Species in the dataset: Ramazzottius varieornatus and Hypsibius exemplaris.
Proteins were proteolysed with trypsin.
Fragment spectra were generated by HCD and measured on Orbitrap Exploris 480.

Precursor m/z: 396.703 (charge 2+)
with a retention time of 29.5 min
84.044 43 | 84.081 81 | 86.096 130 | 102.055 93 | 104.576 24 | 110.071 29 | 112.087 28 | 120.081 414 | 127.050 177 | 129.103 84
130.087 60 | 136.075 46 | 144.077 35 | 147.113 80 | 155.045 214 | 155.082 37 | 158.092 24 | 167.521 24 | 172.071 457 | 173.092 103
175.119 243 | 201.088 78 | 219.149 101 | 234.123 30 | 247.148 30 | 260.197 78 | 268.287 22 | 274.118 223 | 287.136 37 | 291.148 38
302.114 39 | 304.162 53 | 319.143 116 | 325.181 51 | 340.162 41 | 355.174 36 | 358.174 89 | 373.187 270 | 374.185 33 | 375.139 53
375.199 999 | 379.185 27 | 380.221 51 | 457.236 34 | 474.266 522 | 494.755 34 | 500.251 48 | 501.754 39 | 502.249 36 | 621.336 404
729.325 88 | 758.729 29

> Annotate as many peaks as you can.
y1: 175.119
y2: 304.162
y3: 375.199
y4: 474.266
y5: 621.336
b2: 172.071
b3: 319.143
y1-NH3: 158.092
y2-NH3: 287.136
y3-NH3: 358.174
y4-NH3: 457.236
b2-NH3: 155.045
b3-NH3: 302.114
a2: 144.077
a3: 291.148
AE-CO internal: 173.092
AE internal: 201.088
imm(E-H2O): 84.044
imm(E): 102.055
imm(R-NH3): 112.087
imm(F): 120.081

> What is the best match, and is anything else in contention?
GNFVAER
ID confidence: near certain

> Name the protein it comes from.
carbonyl reductase (NADPH) (RvY_07438, A0A1D1V775, Ramazzottius varieornatus), residues 270 to 276.

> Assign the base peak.
Ion: y3. m/z: 375.199. Corresponds to the last 3 residues (AER), charge 1+.

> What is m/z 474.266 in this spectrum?
The ion y4 gives the peak at m/z 474.266; it corresponds to the last 4 residues (VAER), charge 1+.